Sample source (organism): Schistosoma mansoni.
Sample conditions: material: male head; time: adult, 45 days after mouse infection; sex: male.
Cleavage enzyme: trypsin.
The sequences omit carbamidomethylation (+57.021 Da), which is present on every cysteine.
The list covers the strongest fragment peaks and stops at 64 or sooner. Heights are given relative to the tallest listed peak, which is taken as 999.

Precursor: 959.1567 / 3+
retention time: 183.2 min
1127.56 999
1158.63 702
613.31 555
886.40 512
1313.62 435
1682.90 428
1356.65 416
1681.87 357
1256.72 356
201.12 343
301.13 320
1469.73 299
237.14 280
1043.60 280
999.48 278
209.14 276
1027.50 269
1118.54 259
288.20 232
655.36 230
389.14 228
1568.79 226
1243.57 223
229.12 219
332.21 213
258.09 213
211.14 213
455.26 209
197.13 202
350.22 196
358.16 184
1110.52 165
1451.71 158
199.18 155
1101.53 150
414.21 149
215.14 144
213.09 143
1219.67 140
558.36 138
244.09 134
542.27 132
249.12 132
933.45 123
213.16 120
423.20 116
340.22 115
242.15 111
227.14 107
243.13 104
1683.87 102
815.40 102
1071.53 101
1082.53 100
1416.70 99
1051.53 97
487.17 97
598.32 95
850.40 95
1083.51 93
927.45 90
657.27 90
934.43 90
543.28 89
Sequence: YHIQICTTTPCMLGGVGSEVILNALK - fairly confident, 90%
Modified residues: only the fixed ones
Formula: C125H207N33O38S3
Calculated mass: 2874.4442 Da
Backbone bonds with an ion: 9 of 25
Fragment annotation: y(5) at 558.36, y(10) at 1043.60, y(13) at 1256.72, b(2) at 301.13, b(3) at 414.21, b(4) at 542.27, b(5) at 655.36, b(6) at 815.40, b(9) at 1118.54, b(8)-H2O at 999.48, b(25)-NH3^2 at 1356.65